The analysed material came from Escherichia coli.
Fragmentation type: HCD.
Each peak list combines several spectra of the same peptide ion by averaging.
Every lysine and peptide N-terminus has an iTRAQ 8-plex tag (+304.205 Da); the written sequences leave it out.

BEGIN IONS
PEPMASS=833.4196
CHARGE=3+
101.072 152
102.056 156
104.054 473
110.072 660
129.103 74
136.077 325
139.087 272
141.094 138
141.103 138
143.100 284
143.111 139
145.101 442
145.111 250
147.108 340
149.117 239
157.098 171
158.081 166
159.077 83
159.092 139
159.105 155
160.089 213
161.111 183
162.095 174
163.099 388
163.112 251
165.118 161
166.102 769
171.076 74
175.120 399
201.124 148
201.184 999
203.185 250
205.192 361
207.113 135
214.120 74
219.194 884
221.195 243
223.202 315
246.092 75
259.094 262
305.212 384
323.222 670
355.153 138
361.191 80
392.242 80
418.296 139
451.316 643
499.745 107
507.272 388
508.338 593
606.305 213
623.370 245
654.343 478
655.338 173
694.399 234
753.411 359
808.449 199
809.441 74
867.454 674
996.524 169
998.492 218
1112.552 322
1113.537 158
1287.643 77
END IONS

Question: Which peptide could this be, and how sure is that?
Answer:
1. SDFVNMNVGSFSTNADGK, probability 99%

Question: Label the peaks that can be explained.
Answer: 867.454: b5, 451.316: y1, 508.338: y2, 654.343: b3, 104.054: M immonium, 507.272: b2, 305.212: intact tag, 753.411: b4, 1112.552: b7, 623.370: y3, 694.399: y4, 998.492: b6, 808.449: y5, 655.338: b3+i, 996.524: y7, 1113.537: b7+i, 392.242: b1, 361.191: FVN internal, 1287.643: y10, 809.441: y5+i

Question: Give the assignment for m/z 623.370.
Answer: At m/z 623.370 the ion is y3, which denotes the last 3 residues (DGK), charge 1+.

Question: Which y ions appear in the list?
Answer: y1, y2, y3, y4, y5, y7 and y10.

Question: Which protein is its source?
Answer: Cellulose synthase operon protein C (bcsC, P37650), residues 826 to 843.